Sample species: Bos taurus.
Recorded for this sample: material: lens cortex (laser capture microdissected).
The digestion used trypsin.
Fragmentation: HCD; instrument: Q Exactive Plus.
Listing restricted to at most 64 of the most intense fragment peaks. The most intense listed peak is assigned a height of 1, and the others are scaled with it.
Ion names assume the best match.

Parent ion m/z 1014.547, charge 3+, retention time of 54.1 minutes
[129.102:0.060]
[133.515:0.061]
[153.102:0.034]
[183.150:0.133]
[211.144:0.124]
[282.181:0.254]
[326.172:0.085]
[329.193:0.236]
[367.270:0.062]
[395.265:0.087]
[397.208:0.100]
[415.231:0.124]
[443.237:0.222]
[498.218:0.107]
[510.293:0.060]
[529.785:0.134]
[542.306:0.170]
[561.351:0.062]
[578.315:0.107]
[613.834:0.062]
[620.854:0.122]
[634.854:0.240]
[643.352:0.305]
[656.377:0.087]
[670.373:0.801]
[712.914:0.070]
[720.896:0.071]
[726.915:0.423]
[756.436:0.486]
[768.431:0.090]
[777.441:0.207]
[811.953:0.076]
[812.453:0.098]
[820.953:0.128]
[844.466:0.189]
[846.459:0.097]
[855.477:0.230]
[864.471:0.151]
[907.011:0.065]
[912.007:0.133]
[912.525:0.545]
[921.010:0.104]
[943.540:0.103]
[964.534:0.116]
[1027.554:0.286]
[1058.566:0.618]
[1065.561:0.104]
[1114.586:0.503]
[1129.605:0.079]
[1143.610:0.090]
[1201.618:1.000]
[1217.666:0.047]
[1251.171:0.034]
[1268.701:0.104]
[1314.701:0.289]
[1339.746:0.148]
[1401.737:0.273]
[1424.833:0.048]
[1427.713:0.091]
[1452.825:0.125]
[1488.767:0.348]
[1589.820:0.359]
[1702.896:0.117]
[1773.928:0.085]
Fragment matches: 329.193 y3 | 443.237 y4 | 542.306 y5 | 643.352 y6 | 756.436 y7 | 912.525 y9 | 1027.554 y10 | 1114.586 y11 | 1201.618 y12 | 1314.701 y13 | 1401.737 y14 | 1488.767 y15 | 1589.820 y16 | 1702.896 y17 | 1773.928 y18 | 561.351 b4 | 844.466 b7 | 943.540 b8 | 1058.566 b9 | 529.785 b9^2 | 578.315 b10^2 | 1268.701 b11 | 634.854 b11^2 | 1339.746 b12 | 670.373 b12^2 | 1452.825 b13 | 726.915 b13^2 | 777.441 b14^2 | 820.953 b15^2 | 864.471 b16^2 | 921.010 b17^2 | 964.534 b18^2 | 1065.561 b20^2 | 1143.610 b22^2 | 768.431 b14-18^2 | 811.953 b15-18^2 | 912.007 b17-18^2 | 1424.833 a13 | 183.150 int(IP-28) | 211.144 int(IP) | 282.181 int(IPA) | 326.172 int(DPL) | 395.265 int(PLAI) | 397.208 int(IPAD) | 498.218 int(PADVD) | 812.453 b15-18^2 iso1
Proposed peptides:
1) KYRIPADVDPLAITSSLSSDGVLTVNGPR [99%]
Chemical formula: C133H221N37O44
Matched intensity: 88%
Bond coverage: 20 of 28
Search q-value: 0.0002
Protein's organism: Bos taurus
Precursor neutral mass: 3040.619 Da